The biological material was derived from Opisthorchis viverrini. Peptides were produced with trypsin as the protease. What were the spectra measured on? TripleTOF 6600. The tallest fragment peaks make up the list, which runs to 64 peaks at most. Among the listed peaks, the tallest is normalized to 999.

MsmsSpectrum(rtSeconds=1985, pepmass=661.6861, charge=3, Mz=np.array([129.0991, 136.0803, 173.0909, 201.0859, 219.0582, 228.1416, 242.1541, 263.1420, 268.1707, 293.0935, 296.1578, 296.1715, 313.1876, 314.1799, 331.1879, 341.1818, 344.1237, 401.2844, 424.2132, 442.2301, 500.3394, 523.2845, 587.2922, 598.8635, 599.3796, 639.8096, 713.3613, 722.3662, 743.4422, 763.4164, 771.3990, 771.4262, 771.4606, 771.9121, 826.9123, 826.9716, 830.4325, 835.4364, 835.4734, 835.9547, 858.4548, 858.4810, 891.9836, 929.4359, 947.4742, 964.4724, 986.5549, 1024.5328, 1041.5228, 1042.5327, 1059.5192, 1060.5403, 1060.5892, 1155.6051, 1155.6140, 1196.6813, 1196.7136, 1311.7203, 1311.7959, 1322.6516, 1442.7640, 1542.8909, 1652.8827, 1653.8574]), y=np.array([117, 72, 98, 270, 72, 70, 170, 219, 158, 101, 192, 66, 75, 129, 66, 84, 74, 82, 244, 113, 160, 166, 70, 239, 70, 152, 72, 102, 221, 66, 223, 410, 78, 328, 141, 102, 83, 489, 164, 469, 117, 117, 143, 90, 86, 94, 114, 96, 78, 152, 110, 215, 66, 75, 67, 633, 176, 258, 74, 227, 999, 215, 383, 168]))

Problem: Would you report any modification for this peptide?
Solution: The answer is no.

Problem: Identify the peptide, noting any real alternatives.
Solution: EAIQVMDPLKDNEVLIR - very high, 99%

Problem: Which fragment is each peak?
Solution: y12 1442.7640; y14++ 835.4364; y13++ 771.4262; y14-NH3 1652.8827; b2 201.0859; y11 1311.7203; b4-H2O 424.2132; y10++ 598.8635; y6 743.4422; b3-H2O 296.1578; y10 1196.7136; b5-H2O 523.2845; y15++ 891.9836; y7 858.4810; y8 986.5549; b4 442.2301; a2 173.0909; y3 401.2844; internal AIQ 313.1876; internal MDP 344.1237; y12-NH3++ 713.3613

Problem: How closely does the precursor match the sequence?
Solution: From the calculated m/z, 661.6908, an error of -7.1 ppm follows.

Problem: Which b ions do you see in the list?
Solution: b2 and b4.

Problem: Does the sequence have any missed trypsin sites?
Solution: No cut occurred after K10, so the count is 1.

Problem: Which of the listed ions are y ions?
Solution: y3, y6, y7, y8, y10, y11, y12, y13, y14 and y15.